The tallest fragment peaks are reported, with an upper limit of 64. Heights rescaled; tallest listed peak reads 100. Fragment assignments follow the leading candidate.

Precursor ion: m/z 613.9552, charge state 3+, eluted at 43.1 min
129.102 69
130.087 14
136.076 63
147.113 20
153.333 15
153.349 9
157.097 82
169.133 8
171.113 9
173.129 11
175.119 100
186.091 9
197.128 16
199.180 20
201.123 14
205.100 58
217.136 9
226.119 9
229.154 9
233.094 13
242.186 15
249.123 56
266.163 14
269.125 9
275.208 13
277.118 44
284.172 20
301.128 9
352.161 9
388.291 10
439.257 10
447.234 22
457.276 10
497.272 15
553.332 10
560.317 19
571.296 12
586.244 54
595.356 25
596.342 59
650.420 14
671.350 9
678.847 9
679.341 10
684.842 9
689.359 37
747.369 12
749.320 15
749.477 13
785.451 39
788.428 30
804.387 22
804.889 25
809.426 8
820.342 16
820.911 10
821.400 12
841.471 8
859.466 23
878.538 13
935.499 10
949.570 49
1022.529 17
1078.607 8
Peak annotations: 147.113 is y1 +K, 284.172 is y2 +H, 447.234 is y3 +Y, 560.317 is y4 +I, 689.359 is y5 +E, 788.428 is y6 +V, 859.466 is y7 +A, 1022.529 is y8 +Y, 804.387 is y15++, 233.094 is b2 +TM, 129.102 is y1-H2O, 130.087 is y1-NH3, 266.163 is y2-H2O, 671.350 is y5-H2O, 205.100 is a2, 269.125 is internal-PGGG, 136.076 is immonium Y, 804.889 is y15++ iso1
ID: TMPGGGTTDYAVEIYHK
Conf.: 99%
Modifications: none
Chemical formula: C81H122N20O27S
Calculated mass: 1838.8509 Da
Precursor mass error: -3.9 ppm
Intensity explained: 34%
Cleavages seen: 9 of 16
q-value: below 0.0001
Residues the ladder does not order: T1-M2, P3-D9

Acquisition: Sample from Maribacter sp. MAR_2009_72. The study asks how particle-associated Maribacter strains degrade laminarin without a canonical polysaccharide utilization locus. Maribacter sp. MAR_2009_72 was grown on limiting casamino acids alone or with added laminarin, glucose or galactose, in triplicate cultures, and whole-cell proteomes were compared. Sample conditions: strain: MAR_2009_72 (DSM 29384); material: cells; medium: HaHa_100V with 0.3 g/L casamino acids; treatment: galactose; dose: 2 g/L; time: harvest at OD600 0.25. Protease for the digest: trypsin. Tandem mass spectra were obtained on Q Exactive HF by means of HCD fragmentation.